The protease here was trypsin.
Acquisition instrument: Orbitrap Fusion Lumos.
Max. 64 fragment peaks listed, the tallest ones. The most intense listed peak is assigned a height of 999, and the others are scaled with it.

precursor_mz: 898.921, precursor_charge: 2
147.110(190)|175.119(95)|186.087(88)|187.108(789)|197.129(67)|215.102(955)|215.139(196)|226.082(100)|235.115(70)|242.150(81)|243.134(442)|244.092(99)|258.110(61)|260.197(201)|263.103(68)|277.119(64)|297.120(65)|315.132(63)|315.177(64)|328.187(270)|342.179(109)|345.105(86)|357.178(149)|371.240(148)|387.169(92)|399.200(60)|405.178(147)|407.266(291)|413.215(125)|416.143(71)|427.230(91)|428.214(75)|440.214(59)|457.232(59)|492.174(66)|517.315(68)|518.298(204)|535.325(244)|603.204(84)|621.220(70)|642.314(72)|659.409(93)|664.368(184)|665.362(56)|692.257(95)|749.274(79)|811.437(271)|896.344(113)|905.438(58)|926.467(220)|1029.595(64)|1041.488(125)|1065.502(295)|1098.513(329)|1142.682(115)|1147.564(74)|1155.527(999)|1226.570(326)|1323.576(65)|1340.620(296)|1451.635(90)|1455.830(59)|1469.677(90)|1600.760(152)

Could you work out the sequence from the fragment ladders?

Neutral precursor mass: 1795.827 Da, from m/z 898.921 at charge 2+.

y series, read from the C-terminus, beginning at water plus a proton (19.018):
y2 260.197: +241.179 = a mass that would fit K + L/I
y3 407.266: +147.069 = F
y4 535.325: +128.059 = Q
y5 664.368: +129.043 = E
y6 811.437: +147.069 = F
y7 926.467: +115.030 = D
y8 1041.488: +115.021 = D
y9 1098.513: +57.025 = G
y10 1155.527: +57.014 = G
y11 1226.570: +71.043 = A
y12 1340.620: +114.050 = N
y13 1469.677: +129.057 = E
End of the y ladder to MH+: 327.16 = residues left unassigned

The b ions, taken from the N-terminus, build up from a proton (1.007):
b2 215.102: +214.095 = a mass that would fit D + V
b3 328.187: +113.085 = L/I
b4 457.232: +129.045 = E
b6 642.314: +185.082 = a mass that would fit A + N, or G + Q

These singly charged ions give only part of the sequence: (214.095 Da)LENAGGDDFEQF(241.179 Da). L = Leu or Ile.

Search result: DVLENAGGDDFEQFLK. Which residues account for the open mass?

214.095 = DV (calculated 214.095)
241.179 = LK (calculated 241.179)
Its calculated mass is 1795.826 Da, and the precursor gives 1795.827.

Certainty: very high
Annotation:
186.087	NA internal
187.108	a2
215.102	b2
215.139	LE-CO internal
226.082	EN-H2O internal
243.134	LE internal
244.092	EN internal
258.110	EQ internal
260.197	y2
263.103	DF internal
277.119	FE internal
297.120	ENA-H2O internal
315.132	ENA internal
328.187	b3
345.105	GGDD internal
357.178	LEN internal
387.169	FEQ-H2O internal
405.178	FEQ internal
407.266	y3
428.214	LENA internal
457.232	b4
517.315	y4-H2O
518.298	y4-NH3
535.325	y4
642.314	b6
664.368	y5
811.437	y6
926.467	y7
1041.488	y8
1098.513	y9
1155.527	y10
1226.570	y11
1323.576	y12-NH3
1340.620	y12
1451.635	y13-H2O
1469.677	y13
Looks chimeric with: NVQALEIELQSQLALK (2+, m/z 899.01): b3 342.179, b4 413.215, y6 659.409, y9 1029.595, y10 1142.682